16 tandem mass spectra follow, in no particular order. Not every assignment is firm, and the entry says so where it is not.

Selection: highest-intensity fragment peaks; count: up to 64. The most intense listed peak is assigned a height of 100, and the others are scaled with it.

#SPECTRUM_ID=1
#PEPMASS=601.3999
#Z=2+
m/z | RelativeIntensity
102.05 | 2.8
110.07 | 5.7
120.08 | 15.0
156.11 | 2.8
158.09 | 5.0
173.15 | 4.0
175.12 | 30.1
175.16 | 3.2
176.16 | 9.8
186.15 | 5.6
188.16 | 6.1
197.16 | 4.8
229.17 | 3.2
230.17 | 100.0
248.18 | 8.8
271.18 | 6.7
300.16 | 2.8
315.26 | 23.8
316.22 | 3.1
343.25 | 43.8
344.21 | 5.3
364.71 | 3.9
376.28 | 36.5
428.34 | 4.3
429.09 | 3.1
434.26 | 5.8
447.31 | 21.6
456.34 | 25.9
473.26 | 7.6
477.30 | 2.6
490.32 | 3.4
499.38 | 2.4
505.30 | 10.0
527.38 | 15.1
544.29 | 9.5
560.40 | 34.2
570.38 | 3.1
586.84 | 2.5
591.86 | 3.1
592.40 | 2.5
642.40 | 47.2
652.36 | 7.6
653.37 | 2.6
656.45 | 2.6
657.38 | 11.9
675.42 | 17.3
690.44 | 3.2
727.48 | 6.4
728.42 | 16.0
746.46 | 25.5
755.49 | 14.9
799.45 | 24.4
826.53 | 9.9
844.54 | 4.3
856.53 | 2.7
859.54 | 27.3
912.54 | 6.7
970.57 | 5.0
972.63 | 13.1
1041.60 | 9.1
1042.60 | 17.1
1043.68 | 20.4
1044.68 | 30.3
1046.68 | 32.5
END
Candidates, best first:
1) [TMT6plex]-LLADLAK[TMT6plex] - confident, 99%
Theoretical neutral mass: 1200.7848 Da
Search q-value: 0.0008
Residues whose order the peaks leave open: none
Peak labels: 230.17 (intact tag); 300.16 (int. LAD); 315.26 (a1); 343.25 (b1); 376.28 (y1); 428.34 (a2); 447.31 (y2); 456.34 (b2); 499.38 (a3); 527.38 (b3); 560.40 (y3); 592.40 (parent-H2O++); 642.40 (b4); 675.42 (y4); 746.46 (y5); 755.49 (b5); 826.53 (b6); 859.54 (y6)

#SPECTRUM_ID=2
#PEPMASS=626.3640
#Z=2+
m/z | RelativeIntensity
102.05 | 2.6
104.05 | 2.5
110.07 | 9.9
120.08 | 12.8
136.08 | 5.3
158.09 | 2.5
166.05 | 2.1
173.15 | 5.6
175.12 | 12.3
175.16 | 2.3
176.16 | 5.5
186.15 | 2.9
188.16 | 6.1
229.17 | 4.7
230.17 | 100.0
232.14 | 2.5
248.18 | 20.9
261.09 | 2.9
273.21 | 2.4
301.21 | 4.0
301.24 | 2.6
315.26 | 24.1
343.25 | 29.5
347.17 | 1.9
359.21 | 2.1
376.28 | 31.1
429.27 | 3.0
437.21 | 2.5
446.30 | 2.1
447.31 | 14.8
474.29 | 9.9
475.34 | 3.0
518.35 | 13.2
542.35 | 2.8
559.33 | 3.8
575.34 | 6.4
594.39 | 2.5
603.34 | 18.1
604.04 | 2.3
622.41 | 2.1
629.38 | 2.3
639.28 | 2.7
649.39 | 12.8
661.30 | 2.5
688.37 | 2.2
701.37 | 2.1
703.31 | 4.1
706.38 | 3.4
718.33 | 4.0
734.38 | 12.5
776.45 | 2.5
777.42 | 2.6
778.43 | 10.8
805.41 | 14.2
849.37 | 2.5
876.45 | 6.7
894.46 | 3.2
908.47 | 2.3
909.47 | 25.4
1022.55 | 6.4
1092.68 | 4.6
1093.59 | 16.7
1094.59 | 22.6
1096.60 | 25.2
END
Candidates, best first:
1) [TMT6plex]-IMEMAAK[TMT6plex] - confident, 99%
Theoretical neutral mass: 1250.7132 Da
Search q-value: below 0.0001
Protein match: 4-trimethylaminobutyraldehyde dehydrogenase (Aldh9a1, Q9JLJ3)
Residues whose order the peaks leave open: none
Peak labels: 102.05 (E immonium); 104.05 (M immonium); 230.17 (intact tag); 261.09 (int. ME); 315.26 (a1); 343.25 (b1); 376.28 (y1); 446.30 (a2); 447.31 (y2); 474.29 (b2); 518.35 (y3); 575.34 (a3); 603.34 (b3); 649.39 (y4); 706.38 (a4); 734.38 (b4); 777.42 (a5); 778.43 (y5); 805.41 (b5); 876.45 (b6); 909.47 (y6)

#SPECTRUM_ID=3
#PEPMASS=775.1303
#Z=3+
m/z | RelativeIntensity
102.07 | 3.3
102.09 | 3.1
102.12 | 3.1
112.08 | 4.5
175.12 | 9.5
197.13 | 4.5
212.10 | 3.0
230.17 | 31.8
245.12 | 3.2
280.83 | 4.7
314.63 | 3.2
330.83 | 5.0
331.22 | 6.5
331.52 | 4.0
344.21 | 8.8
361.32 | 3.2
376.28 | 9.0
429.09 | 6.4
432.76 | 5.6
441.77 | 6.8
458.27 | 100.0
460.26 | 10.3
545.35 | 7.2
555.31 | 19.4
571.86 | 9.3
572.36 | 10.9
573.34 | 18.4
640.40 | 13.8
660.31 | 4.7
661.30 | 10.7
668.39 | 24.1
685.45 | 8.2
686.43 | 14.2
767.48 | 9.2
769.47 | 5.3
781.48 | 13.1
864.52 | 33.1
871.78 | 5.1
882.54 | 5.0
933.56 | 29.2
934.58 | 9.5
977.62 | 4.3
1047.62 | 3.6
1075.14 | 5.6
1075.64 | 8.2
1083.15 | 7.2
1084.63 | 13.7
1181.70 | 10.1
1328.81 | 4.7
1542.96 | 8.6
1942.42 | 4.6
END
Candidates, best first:
1) [TMT6plex]-GGPNIITLADIVK[TMT6plex]DPVSR - fairly confident, 90%
Theoretical neutral mass: 2322.3677 Da
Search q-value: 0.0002
Residues whose order the peaks leave open: G1-G2, P3-N4, T7-D10, I11-D14, P15-S17
Peak labels: 175.12 (y1); 197.13 (int. PV); 212.10 (int. PN); 230.17 (intact tag); 245.12 (y2-NH3); 344.21 (b2); 458.27 (y4); 555.31 (b4); 571.86 (y8++); 572.36 (int. VK[TMT6plex]D); 640.40 (a5); 668.39 (b5); 781.48 (b6); 864.52 (b7-H2O); 933.56 (b14++); 1075.14 (b17++); 1075.64 (b17++ 13C)

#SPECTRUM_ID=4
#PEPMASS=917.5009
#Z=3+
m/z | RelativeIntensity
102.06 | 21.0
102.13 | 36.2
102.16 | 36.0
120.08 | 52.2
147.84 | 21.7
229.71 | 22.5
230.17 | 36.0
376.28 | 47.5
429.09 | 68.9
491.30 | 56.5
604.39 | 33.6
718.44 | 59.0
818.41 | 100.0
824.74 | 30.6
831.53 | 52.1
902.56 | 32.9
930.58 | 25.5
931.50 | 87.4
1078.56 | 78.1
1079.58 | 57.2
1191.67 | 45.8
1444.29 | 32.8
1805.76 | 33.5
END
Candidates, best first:
1) [TMT6plex]-LDTSGDLFLDQTELAAINLDK[TMT6plex] - fairly confident, 90%
Theoretical neutral mass: 2749.4791 Da
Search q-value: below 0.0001
Protein match: SPARC/osteonectin, cwcv and kazal like domains proteoglycan 2 (Spock2, A0ABK0M3A9)
Residues whose order the peaks leave open: L1-D6, D10-A15
Peak labels: 120.08 (F immonium); 230.17 (intact tag); 376.28 (y1); 491.30 (y2); 604.39 (y3); 718.44 (y4); 818.41 (b6); 831.53 (y5); 902.56 (y6); 931.50 (b7); 1078.56 (b8); 1191.67 (b9)

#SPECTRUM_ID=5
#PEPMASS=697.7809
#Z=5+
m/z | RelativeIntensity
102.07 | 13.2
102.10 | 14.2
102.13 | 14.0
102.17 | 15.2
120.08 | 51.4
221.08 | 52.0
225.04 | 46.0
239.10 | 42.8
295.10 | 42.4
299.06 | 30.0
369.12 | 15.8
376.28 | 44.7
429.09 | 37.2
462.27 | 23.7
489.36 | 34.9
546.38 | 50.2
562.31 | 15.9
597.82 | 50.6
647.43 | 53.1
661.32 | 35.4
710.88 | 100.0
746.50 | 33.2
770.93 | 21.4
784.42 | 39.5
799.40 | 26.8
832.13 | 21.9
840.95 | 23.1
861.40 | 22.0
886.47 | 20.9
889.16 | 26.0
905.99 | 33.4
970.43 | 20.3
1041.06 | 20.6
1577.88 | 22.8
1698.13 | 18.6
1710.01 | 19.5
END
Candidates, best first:
1) [TMT6plex]-QFAPIHAEAPEFIEMSVEQEILVTGIK[TMT6plex] - fairly confident, 90%
Theoretical neutral mass: 3483.8729 Da
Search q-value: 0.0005
Residues whose order the peaks leave open: Q1-H6, A7-E8, P10-E11, E14-L22
Peak labels: 120.08 (F immonium); 376.28 (y1); 462.27 (b6++); 489.36 (y2); 546.38 (y3); 562.31 (b8++); 597.82 (b9++); 647.43 (y4); 710.88 (b11++); 746.50 (y5); 784.42 (b12++); 840.95 (b13++)

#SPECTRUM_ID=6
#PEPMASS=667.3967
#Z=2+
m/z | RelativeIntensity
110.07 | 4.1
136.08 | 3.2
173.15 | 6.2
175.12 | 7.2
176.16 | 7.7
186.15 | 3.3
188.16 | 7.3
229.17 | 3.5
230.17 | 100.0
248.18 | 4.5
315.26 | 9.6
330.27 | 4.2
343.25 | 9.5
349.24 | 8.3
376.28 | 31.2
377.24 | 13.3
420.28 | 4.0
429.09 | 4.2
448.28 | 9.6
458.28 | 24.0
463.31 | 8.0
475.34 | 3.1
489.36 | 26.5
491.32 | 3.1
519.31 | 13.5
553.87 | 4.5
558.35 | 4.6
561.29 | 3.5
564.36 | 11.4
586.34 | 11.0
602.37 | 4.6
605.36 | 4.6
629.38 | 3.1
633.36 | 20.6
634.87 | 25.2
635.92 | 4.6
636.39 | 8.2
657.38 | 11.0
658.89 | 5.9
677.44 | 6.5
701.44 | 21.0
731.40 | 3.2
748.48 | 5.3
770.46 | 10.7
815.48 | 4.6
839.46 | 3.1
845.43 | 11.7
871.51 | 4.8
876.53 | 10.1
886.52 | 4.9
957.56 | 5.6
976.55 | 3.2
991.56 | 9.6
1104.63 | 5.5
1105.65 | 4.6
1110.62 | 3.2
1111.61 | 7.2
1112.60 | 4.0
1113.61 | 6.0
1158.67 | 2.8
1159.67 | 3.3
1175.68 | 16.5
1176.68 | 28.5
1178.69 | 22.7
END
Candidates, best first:
1) [TMT6plex]-FAANPDLK[TMT6plex] - confident, 99%
Theoretical neutral mass: 1332.7807 Da
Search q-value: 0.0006
Protein match: ADP-dependent glucokinase (Adpgk, G3V784)
Residues whose order the peaks leave open: P5-D6
Peak labels: 230.17 (intact tag); 349.24 (a1); 376.28 (y1); 377.24 (b1); 420.28 (a2); 448.28 (b2); 489.36 (y2); 491.32 (a3); 519.31 (b3); 605.36 (a4); 633.36 (b4); 701.44 (y4); 815.48 (y5); 845.43 (b6); 886.52 (y6); 957.56 (y7)

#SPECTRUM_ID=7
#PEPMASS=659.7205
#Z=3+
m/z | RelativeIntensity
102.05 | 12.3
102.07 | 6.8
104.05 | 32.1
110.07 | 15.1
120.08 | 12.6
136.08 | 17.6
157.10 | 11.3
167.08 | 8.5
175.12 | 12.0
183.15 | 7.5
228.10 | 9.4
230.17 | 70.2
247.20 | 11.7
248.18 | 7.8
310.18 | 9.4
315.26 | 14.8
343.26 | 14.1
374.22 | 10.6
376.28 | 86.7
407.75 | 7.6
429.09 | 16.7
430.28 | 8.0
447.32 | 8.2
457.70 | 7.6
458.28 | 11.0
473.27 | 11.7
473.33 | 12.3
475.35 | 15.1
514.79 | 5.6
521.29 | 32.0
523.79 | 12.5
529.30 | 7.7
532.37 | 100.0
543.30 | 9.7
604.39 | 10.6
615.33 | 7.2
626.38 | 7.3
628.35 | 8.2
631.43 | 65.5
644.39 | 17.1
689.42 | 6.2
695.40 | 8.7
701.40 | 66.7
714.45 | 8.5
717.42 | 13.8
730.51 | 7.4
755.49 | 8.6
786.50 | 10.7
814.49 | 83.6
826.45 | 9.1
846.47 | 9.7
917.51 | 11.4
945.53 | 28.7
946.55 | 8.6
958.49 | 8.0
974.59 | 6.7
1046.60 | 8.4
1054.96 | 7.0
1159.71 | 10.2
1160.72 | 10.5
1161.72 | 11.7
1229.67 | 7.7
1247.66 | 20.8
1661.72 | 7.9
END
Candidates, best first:
1) [TMT6plex]-VESVGLMTGSGVVGVK[TMT6plex] - confident, 99%
Theoretical neutral mass: 1976.1382 Da
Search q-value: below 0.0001
Protein match: Multifunctional protein CAD (Cad, A0A8I5ZMM2)
Residues whose order the peaks leave open: V1-E2, S3-V4, T8-G11
Peak labels: 102.05 (E immonium); 104.05 (M immonium); 157.10 (int. VG); 230.17 (intact tag); 376.28 (y1); 458.28 (b2); 475.35 (y2); 532.37 (y3); 626.38 (b4-H2O); 631.43 (y4); 644.39 (b4); 701.40 (b5); 730.51 (y5); 814.49 (b6); 945.53 (b7); 1247.66 (b11)

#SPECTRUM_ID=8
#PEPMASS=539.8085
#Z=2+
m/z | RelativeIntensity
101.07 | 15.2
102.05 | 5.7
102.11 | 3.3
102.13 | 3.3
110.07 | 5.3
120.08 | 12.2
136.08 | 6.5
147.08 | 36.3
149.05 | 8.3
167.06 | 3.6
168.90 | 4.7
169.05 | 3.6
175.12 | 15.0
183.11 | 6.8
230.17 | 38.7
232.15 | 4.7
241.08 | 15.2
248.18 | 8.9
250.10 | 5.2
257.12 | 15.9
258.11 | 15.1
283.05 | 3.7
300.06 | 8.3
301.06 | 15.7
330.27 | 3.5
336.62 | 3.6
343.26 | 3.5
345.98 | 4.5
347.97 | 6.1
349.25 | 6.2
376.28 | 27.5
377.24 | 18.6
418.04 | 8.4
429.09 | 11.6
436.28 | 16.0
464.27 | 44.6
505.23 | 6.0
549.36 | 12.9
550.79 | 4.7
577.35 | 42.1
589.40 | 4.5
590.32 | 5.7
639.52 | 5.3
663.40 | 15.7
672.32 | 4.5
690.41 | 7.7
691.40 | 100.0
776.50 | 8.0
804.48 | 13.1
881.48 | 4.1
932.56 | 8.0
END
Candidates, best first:
1) [TMT6plex]-FSLNLQQ - confident, 99%
Theoretical neutral mass: 1077.6021 Da
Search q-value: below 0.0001
Protein match: Polypeptide N-acetylgalactosaminyltransferase (Galnt2, D3ZFD2)
Residues whose order the peaks leave open: none
Peak labels: 101.07 (Q immonium); 120.08 (F immonium); 147.08 (y1); 230.17 (intact tag); 257.12 (y2-H2O); 258.11 (y2-NH3); 349.25 (a1); 377.24 (b1); 436.28 (a2); 464.27 (b2); 549.36 (a3); 577.35 (b3); 663.40 (a4); 691.40 (b4); 804.48 (b5)

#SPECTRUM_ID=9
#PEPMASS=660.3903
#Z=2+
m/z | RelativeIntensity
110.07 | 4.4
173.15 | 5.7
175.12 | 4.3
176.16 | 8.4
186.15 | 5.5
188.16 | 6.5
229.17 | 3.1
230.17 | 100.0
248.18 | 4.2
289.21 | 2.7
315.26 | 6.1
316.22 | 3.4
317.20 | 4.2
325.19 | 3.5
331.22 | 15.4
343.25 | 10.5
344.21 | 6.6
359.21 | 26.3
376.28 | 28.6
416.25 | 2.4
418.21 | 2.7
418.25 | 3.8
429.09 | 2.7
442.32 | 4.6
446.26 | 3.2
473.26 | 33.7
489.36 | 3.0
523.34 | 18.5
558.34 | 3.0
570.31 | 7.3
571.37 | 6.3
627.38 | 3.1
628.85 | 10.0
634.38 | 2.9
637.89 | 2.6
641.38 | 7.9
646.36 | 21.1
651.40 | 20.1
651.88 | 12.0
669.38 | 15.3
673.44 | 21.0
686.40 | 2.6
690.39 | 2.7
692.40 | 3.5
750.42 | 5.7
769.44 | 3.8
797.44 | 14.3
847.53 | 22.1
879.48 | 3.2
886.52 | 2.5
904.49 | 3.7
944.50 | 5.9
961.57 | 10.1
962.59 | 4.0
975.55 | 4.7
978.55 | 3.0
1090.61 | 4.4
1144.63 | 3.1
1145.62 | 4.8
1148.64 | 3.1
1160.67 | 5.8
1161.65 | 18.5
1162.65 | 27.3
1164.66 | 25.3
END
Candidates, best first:
1) [TMT6plex]-ENPVQFK[TMT6plex] - confident, 99%
Theoretical neutral mass: 1318.7651 Da
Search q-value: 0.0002
Protein match: Ezrin (Ezr, P31977)
Residues whose order the peaks leave open: none
Peak labels: 230.17 (intact tag); 325.19 (int. PVQ); 331.22 (a1); 359.21 (b1); 376.28 (y1); 473.26 (b2); 523.34 (y2); 570.31 (b3); 634.38 (y3-NH3); 641.38 (a4); 651.40 (y3); 651.88 (parent-NH3++); 669.38 (b4); 769.44 (a5); 797.44 (b5); 847.53 (y5); 944.50 (b6); 961.57 (y6)

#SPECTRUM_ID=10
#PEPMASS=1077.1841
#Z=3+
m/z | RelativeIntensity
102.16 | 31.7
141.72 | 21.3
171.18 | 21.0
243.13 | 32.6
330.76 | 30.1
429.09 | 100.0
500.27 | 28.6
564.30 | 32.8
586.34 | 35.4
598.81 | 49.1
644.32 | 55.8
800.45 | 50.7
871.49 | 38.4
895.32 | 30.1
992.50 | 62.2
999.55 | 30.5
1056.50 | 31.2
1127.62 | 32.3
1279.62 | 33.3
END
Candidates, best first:
1) [TMT6plex]-QVEVDAQQC[Carbamidomethyl]MLEILDTAGTEQFTAM[Oxidation]R - tentative, 60%
Peak labels: 586.34 (b3); 800.45 (b5); 871.49 (b6); 992.50 (y9-CH4SO); 999.55 (b7); 1056.50 (y9); 1127.62 (b8)

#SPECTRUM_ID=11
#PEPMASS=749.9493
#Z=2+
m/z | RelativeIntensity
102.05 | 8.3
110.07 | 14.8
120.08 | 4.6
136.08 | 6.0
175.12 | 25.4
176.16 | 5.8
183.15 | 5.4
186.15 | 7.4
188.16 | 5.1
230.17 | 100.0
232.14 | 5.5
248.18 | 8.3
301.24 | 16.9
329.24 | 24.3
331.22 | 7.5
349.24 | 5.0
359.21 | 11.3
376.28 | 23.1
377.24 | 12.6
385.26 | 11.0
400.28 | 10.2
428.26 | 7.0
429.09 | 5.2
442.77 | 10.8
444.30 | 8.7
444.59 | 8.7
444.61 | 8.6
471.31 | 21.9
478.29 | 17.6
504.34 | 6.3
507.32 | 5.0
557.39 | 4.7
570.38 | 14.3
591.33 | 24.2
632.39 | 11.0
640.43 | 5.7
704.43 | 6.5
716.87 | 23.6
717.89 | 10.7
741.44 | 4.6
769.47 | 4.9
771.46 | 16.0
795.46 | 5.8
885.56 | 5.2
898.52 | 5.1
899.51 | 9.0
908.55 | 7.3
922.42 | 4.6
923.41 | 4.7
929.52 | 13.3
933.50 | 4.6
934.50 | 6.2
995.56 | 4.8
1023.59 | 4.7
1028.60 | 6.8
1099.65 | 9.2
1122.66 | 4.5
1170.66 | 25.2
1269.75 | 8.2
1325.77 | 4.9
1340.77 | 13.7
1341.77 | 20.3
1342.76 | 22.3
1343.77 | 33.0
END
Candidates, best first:
1) [TMT6plex]-VAAVSNIAAAAVGR - confident, 99%
Theoretical neutral mass: 1497.8830 Da
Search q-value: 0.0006
Protein match: Pyridoxal-dependent decarboxylase domain-containing protein 1 (Pdxdc1, A0A1W2Q6L1)
Residues whose order the peaks leave open: S5-N6, I7-V12
Peak labels: 175.12 (y1); 230.17 (intact tag); 232.14 (y2); 301.24 (a1); 329.24 (b1); 400.28 (b2); 471.31 (b3); 570.38 (b4); 741.44 (parent-NH3++); 771.46 (b6); 929.52 (y10); 1170.66 (y13)

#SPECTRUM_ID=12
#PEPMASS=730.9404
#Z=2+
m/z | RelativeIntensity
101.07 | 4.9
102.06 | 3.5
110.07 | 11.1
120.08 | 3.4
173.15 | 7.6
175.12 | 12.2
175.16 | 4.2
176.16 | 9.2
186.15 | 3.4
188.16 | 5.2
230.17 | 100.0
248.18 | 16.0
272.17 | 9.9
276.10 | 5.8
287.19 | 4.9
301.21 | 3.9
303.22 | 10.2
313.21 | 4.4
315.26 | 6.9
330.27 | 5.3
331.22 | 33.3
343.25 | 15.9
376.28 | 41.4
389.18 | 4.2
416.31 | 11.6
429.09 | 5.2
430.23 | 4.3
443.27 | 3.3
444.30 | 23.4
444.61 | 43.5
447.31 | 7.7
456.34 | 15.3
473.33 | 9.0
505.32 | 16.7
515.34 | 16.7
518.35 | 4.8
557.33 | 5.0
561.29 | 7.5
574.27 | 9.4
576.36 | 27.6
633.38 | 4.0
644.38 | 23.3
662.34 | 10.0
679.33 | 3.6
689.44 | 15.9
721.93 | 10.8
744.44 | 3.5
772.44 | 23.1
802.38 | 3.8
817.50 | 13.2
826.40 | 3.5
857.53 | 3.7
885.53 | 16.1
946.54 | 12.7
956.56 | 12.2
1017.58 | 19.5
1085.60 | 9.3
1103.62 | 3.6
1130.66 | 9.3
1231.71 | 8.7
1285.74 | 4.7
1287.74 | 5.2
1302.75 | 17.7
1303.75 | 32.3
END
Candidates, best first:
1) [TMT6plex]-TIAEQLAEK[TMT6plex] - confident, 99%
Theoretical neutral mass: 1459.8652 Da
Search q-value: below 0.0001
Protein match: Probable ATP-dependent RNA helicase DDX46 (Ddx46, Q62780)
Residues whose order the peaks leave open: none
Peak labels: 101.07 (Q immonium); 102.06 (E immonium); 230.17 (intact tag); 303.22 (a1); 331.22 (b1); 376.28 (y1); 416.31 (a2); 444.30 (b2); 505.32 (y2); 515.34 (b3); 576.36 (y3); 644.38 (b4); 689.44 (y4); 721.93 (parent-H2O++); 744.44 (a5); 772.44 (b5); 817.50 (y5); 857.53 (a6); 885.53 (b6); 946.54 (y6); 956.56 (b7); 1017.58 (y7); 1085.60 (b8); 1130.66 (y8)

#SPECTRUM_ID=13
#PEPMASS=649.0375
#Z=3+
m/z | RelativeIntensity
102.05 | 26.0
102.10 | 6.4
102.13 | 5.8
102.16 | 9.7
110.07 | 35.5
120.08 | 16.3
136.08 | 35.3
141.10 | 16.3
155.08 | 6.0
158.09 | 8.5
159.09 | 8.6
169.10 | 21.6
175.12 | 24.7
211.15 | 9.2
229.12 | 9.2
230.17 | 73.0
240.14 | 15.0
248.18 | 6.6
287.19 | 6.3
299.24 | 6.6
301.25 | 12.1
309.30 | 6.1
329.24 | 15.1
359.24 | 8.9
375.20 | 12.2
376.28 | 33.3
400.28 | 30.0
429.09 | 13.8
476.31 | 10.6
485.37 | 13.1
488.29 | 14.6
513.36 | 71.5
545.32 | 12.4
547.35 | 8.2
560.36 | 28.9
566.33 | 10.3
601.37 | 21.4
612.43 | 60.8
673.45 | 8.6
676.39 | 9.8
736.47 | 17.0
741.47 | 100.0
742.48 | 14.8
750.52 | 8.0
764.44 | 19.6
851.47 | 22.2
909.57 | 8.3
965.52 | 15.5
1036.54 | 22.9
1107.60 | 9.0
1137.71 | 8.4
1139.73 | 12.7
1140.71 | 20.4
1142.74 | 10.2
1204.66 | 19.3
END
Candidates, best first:
1) [TMT6plex]-GLLVEPAANSYLLAER - confident, 99%
Theoretical neutral mass: 1944.0883 Da
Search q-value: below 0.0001
Protein match: Protein-glutamine gamma-glutamyltransferase 2 (Tgm2, Q9WVJ6)
Residues whose order the peaks leave open: A14-E15
Peak labels: 102.05 (E immonium); 136.08 (Y immonium); 141.10 (int. PA-CO); 158.09 (y1-NH3); 169.10 (int. PA); 175.12 (y1); 229.12 (int. VE); 230.17 (intact tag); 240.14 (int. PAA); 287.19 (b1); 375.20 (y3); 400.28 (b2); 485.37 (a3); 488.29 (y4); 513.36 (b3); 601.37 (y5); 612.43 (b4); 741.47 (b5); 764.44 (y6); 851.47 (y7); 909.57 (b7); 965.52 (y8); 1036.54 (y9); 1107.60 (y10)

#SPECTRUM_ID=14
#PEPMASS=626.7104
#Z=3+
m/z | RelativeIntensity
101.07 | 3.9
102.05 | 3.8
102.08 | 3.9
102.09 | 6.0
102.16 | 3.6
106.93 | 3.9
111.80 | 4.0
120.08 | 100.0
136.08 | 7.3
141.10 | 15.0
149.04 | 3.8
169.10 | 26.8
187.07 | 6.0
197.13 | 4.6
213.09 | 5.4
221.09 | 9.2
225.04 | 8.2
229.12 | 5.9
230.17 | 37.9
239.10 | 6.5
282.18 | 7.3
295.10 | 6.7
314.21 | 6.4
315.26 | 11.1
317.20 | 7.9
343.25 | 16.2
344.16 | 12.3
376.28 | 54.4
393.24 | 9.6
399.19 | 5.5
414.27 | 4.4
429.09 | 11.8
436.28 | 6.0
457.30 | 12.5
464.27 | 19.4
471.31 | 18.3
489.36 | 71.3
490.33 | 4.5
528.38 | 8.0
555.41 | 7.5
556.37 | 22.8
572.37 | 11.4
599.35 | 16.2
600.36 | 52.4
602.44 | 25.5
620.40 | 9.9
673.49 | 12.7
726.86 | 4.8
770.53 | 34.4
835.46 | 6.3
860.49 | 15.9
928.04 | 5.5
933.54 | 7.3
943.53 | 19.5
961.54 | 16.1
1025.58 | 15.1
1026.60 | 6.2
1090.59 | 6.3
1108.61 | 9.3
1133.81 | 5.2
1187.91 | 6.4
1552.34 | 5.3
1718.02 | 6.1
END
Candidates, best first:
1) [TMT6plex]-IQEPYTFPAILK[TMT6plex] - confident, 99%
Theoretical neutral mass: 1877.1068 Da
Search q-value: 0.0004
Residues whose order the peaks leave open: P4-F7, P8-A9
Peak labels: 101.07 (Q immonium); 102.05 (E immonium); 120.08 (F immonium); 136.08 (Y immonium); 141.10 (int. PA-CO); 169.10 (int. PA); 230.17 (intact tag); 282.18 (int. PAI); 315.26 (a1); 343.25 (b1); 376.28 (y1); 471.31 (b2); 489.36 (y2); 572.37 (a3); 600.36 (b3); 602.44 (y3); 770.53 (y5)

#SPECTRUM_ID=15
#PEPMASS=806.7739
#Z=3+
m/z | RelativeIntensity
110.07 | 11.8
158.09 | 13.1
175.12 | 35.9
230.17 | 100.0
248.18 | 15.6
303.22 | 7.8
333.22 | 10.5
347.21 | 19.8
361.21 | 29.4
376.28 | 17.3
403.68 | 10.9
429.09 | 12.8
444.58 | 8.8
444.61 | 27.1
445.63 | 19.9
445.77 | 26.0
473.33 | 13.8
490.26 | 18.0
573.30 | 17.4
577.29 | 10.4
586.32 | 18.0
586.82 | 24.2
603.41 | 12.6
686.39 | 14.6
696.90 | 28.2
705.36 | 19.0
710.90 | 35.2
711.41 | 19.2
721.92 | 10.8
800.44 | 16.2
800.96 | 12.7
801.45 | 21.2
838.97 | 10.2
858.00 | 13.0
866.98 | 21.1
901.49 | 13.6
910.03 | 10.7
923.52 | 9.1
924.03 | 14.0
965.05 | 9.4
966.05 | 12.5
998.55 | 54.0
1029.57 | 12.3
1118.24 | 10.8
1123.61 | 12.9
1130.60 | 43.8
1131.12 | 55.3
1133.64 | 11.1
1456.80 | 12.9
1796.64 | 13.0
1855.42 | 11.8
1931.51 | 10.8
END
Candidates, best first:
1) [TMT6plex]-MESQLSASK[TMT6plex]PTGGLPETAR - confident, 99%
Theoretical neutral mass: 2417.2990 Da
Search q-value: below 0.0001
Protein match: Microtubule-actin cross-linking factor 1 (Macf1, D3ZHV2)
Residues whose order the peaks leave open: S6-A7, S8-K9, P15-E16, T17-A18
Peak labels: 158.09 (y1-NH3); 175.12 (y1); 333.22 (a1); 347.21 (y3); 361.21 (b1); 490.26 (b2); 573.30 (y5); 577.29 (b3); 686.39 (y6); 705.36 (b4); 710.90 (b9++); 721.92 (y12++); 800.44 (y8); 800.96 (y14++); 801.45 (b11-NH3++); 866.98 (b13++); 901.49 (y9); 923.52 (b14++); 924.03 (b14++ 13C); 965.05 (y17++); 998.55 (y10); 1029.57 (y18++)

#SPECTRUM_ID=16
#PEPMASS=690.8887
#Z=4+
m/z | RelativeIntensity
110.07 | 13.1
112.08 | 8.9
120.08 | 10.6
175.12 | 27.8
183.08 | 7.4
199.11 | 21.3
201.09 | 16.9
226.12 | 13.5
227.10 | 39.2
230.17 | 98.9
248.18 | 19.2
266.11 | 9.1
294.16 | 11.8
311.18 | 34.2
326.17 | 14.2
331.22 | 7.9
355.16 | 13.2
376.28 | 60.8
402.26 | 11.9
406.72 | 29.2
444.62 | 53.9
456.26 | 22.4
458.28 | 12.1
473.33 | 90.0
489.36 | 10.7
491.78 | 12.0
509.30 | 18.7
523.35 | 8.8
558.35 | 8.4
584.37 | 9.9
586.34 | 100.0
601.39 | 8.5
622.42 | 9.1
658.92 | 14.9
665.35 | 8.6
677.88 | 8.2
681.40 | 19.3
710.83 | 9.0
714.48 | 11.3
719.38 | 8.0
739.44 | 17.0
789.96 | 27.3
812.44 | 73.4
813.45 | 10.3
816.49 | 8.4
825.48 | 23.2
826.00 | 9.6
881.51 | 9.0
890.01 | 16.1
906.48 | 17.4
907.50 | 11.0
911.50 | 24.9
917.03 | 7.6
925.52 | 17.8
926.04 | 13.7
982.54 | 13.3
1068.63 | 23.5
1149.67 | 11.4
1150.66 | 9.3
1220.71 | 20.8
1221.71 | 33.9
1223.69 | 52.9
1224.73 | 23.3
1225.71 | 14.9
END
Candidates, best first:
1) [TMT6plex]-DIQPEVAEATVPGRPGAELQPK[TMT6plex] - confident, 99%
Theoretical neutral mass: 2759.5223 Da
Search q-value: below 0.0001
Protein match: Mitochondrial proton/calcium exchanger protein (Letm1, Q5XIN6)
Residues whose order the peaks leave open: D1-I2, P4-E5, V11-G13, P15-E18
Peak labels: 183.08 (int. AE-H2O); 199.11 (int. PE-CO); 201.09 (int. AE); 226.12 (int. QP); 227.10 (int. PE); 230.17 (intact tag); 311.18 (int. PGR); 326.17 (int. PEV); 355.16 (int. QPE); 376.28 (y1); 458.28 (b2); 473.33 (y2); 558.35 (a3); 584.37 (y3-NH3); 586.34 (b3); 601.39 (y3); 714.48 (y4); 739.44 (y12++); 789.96 (y13++); 812.44 (b5); 825.48 (y14++); 890.01 (y15++); 911.50 (b6); 925.52 (y16++); 982.54 (b7); 1068.63 (y8); 1224.73 (y9)

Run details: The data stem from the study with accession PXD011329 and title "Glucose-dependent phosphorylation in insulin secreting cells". The sample material stems from Rattus norvegicus. The study asks how glucose stimulation changes protein phosphorylation and kinase activity over time in insulin-secreting rat beta-cells. INS-1E cells were exposed to high glucose (16.7 mM) or kept at low glucose (2.5 mM) for 5, 30 and 60 min. Samples were TMT10plex-multiplexed, so each run holds several conditions, and both phospho-enriched and non-enriched fractions were analysed. enzyme=trypsin. Data acquired on LTQ Orbitrap Elite.